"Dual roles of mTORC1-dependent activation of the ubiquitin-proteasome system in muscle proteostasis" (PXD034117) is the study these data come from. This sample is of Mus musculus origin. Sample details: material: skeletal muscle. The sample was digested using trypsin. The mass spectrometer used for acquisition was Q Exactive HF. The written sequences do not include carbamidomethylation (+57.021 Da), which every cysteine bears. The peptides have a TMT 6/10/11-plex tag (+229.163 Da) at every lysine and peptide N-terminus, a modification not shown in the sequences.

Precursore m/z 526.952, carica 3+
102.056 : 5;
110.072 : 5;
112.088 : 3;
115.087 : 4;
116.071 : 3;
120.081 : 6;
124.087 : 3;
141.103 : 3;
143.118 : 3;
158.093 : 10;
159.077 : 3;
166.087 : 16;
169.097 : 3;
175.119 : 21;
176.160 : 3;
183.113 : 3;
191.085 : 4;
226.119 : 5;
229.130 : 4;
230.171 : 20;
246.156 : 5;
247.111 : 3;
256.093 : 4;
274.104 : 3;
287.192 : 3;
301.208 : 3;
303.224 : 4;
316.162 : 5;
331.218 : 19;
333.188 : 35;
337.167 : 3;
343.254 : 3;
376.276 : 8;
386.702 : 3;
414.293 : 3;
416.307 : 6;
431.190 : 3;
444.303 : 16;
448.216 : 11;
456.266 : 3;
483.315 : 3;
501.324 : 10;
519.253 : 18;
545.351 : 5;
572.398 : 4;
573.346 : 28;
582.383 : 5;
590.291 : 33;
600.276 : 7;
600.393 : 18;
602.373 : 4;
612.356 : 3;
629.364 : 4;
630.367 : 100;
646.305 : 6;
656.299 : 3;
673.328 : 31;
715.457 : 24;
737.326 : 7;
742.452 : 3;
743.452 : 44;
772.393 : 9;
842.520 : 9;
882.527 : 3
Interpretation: TIEGIVM(ox)AADSAR
ID confidence: almost certain
Calculated mass: 1577.8286 Da
Intensity explained: 76%
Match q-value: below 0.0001
Protein match: Sarcalumenin (Srl, Q7TQ48)
Residues: 144-156
Protein's organism: Mus musculus
Neutral mass: 1577.834 Da
Peak assignments:
175.119,y1 +R
246.156,y2 +A
333.188,y3 +S
448.216,y4 +D
519.253,y5 +A
590.291,y6 +A
737.326,y7 +M(ox)
331.218,b1 +T
444.303,b2 +I
573.346,b3 +E
630.367,b4 +G
743.452,b5 +I
842.520,b6 +V
158.093,y1-NH3
229.130,y2-NH3
316.162,y3-NH3
431.190,y4-NH3
673.328,y7-CH4SO
772.393,y8-CH4SO
612.356,b4-H2O
303.224,a1
416.307,a2
545.351,a3
602.373,a4
715.457,a5
159.077,internal SA
247.111,internal VM(ox)
256.093,internal ADS-H2O
274.104,internal ADS
102.056,imm. E
112.088,imm. R-NH3
230.171,cleaved tag